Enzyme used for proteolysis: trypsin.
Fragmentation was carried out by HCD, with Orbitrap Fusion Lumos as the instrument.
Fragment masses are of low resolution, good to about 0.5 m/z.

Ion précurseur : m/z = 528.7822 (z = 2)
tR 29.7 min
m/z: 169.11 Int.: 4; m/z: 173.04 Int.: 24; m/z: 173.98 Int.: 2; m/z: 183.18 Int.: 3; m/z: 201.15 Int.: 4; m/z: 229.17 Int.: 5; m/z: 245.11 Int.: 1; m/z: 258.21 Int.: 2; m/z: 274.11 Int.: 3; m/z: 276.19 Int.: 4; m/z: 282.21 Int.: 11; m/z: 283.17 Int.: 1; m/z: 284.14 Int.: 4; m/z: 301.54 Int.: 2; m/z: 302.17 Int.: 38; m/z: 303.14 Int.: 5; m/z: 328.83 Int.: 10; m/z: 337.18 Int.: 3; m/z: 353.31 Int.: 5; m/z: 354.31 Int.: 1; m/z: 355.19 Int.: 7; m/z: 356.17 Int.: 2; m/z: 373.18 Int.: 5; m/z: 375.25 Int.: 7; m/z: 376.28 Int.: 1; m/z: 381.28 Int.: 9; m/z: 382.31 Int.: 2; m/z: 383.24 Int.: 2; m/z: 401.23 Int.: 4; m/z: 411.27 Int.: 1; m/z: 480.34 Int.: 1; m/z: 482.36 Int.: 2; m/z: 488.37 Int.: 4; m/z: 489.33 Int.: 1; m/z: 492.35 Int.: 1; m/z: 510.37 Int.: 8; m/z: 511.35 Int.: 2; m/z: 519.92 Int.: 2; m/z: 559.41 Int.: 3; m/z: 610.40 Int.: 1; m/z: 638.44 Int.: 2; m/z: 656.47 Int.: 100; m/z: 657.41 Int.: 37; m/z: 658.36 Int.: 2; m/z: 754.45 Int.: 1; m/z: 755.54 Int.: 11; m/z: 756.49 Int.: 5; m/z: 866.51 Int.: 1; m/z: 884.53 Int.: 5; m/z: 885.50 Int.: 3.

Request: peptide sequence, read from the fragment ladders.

Precursor: m/z 528.7822; charge: 2+; neutral mass: 1055.550 Da.

Series: y; read from: C-terminus; start: water plus a proton (19.018):
y2 276.19: +257.17 = a gap consistent with A + W, or E + K/Q, or R + T
y3 375.25: +99.06 = V
y4 488.37: +113.12 = L/I
y5 559.41: +71.04 = A
y6 656.47: +97.06 = P
y7 755.54: +99.07 = V
y8 884.53: +128.99 = E
How far from the last y ion to MH+? 172.03 = a gap consistent with A + T, or D + G

For the b series, read from the N-terminus and start from a proton (1.007):
b2 173.04: +172.03 = a gap consistent with A + T, or D + G
b3 302.17: +129.13 = E
b4 401.23: +99.06 = V

Partial sequence: [172.03]EVPALV[257.17]. I and L are not distinguished.

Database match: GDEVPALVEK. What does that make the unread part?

GD accounts for the 172.03 gap (calc. 172.048).
EK accounts for the 257.17 gap (calc. 257.138).
Peptide mass: 1055.550 Da (calculated).

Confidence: near certain
Ion assignments:
mz,ion
173.04,b2
258.21,y2-H2O
274.11,a3
276.19,y2
284.14,b3-H2O
302.17,b3
328.83,y6^2
373.18,a4
375.25,y3
376.28,y3 M+1
401.23,b4
488.37,y4
489.33,y4 M+1
559.41,y5
656.47,y6
657.41,y6 M+1
755.54,y7
756.49,y7 M+1
884.53,y8
885.50,y8 M+1